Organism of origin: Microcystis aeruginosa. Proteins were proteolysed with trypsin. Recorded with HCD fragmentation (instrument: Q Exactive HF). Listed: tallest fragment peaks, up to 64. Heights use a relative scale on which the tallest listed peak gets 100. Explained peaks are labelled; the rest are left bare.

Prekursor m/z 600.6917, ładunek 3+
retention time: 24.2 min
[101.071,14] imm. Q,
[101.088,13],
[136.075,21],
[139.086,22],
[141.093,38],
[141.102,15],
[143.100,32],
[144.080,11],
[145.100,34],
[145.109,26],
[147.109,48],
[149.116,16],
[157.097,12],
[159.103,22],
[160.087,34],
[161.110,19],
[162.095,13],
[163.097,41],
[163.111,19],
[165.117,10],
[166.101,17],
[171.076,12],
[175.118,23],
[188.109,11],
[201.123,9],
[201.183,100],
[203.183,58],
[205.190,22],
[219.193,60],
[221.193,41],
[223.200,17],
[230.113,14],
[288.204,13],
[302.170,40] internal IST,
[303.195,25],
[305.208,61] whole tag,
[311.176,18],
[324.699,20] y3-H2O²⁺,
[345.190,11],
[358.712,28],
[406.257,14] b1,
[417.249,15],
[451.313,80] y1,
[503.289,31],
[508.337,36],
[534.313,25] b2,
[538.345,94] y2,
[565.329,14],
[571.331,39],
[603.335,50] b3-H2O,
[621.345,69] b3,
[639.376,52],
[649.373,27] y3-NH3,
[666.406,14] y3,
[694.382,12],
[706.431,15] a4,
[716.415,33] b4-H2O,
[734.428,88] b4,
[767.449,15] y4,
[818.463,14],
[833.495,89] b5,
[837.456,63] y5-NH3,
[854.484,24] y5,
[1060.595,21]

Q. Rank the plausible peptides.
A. {"[iTRAQ8plex]-TQSLVISTQSK[iTRAQ8plex]": "99%"}

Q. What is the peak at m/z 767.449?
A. At m/z 767.449 the ion is y4, which denotes the last 4 residues (TQSK), charge 1+.